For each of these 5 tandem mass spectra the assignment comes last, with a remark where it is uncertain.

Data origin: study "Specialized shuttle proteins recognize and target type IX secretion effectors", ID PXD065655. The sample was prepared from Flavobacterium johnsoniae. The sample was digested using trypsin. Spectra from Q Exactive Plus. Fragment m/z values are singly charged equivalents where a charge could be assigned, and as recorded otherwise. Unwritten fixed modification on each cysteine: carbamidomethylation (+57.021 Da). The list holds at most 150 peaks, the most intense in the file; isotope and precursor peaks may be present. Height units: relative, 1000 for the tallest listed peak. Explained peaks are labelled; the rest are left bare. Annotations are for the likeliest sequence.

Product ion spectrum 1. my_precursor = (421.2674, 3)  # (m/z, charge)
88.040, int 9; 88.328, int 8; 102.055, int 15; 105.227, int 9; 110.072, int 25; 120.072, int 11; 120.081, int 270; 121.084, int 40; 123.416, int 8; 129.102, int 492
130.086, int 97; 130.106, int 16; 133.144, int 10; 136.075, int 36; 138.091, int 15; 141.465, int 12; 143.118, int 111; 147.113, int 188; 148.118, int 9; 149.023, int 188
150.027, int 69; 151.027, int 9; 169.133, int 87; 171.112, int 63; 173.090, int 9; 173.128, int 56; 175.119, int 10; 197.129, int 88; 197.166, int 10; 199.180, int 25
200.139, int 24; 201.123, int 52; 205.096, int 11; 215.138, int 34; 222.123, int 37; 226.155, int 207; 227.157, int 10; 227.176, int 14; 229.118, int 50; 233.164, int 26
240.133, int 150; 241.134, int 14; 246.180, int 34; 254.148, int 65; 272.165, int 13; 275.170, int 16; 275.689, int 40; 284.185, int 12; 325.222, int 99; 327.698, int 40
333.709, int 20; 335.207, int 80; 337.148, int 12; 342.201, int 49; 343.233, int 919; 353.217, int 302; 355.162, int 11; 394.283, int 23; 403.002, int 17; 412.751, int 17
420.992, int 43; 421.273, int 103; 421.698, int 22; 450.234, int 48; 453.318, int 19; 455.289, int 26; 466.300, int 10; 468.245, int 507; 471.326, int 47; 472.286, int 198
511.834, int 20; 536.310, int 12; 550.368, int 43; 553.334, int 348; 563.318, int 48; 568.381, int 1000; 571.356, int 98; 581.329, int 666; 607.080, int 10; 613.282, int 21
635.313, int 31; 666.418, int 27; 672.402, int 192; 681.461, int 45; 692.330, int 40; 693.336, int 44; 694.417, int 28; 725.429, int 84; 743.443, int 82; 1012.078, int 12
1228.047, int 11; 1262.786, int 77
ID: no reliable match

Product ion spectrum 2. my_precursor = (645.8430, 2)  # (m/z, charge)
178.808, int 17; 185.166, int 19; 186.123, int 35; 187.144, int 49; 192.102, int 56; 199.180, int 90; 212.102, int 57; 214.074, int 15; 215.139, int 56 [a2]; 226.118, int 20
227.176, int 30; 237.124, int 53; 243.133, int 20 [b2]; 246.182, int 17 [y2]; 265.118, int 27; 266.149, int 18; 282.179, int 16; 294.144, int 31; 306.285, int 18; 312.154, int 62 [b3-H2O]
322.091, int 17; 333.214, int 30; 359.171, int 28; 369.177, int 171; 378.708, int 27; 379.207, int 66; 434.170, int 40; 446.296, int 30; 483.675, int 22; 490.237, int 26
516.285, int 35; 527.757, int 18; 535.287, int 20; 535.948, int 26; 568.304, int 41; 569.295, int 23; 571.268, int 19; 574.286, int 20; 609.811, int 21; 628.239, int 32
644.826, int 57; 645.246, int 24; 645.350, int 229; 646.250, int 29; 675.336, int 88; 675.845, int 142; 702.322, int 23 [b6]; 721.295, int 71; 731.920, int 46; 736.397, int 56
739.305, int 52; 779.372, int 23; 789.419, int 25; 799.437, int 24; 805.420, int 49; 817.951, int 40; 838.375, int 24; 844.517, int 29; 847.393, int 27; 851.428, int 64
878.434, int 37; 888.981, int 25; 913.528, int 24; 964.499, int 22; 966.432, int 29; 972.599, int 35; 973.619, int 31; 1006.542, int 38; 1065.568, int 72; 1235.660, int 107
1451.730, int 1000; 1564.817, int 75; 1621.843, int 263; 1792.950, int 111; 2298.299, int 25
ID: ELSEDKITEVK, probability 30%; else another sequence or form, probability 70%

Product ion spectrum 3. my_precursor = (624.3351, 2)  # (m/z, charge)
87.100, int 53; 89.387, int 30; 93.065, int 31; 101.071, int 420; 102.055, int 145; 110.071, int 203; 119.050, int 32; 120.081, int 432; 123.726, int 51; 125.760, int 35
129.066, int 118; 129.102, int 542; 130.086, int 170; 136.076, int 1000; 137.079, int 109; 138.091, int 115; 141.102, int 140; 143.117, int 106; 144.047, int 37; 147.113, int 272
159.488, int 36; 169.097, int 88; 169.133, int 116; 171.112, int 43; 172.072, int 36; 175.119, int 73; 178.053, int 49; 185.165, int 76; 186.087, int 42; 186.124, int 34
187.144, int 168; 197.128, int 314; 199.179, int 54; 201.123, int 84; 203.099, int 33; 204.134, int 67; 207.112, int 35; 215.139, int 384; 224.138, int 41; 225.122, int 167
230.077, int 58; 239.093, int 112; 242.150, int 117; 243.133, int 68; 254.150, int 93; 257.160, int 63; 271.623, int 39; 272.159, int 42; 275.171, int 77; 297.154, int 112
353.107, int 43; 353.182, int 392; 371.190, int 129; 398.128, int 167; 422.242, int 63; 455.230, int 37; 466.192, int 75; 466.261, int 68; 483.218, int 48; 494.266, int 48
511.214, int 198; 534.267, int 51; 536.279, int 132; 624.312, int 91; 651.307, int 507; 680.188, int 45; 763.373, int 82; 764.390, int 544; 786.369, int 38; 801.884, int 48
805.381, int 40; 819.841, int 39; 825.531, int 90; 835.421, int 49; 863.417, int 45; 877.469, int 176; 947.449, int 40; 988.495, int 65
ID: no confident match

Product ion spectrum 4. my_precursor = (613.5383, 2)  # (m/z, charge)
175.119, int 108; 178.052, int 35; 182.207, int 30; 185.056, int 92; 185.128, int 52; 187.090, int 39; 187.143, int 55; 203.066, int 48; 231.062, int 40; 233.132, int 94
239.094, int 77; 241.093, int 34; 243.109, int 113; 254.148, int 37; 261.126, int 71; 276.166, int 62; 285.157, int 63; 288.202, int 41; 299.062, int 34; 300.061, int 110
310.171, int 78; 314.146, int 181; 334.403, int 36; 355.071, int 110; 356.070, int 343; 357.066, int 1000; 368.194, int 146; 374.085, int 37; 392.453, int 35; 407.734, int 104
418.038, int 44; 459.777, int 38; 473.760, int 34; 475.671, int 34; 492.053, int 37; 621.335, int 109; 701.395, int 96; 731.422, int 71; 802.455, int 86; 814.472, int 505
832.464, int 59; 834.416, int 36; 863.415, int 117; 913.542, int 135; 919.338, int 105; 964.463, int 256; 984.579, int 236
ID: no peptide assigned

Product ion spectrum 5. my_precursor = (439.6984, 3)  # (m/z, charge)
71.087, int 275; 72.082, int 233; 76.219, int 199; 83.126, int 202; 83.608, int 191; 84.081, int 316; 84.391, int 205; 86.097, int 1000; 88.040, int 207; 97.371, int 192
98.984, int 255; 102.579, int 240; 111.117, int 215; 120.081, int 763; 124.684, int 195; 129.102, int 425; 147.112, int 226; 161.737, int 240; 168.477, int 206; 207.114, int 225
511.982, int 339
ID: none found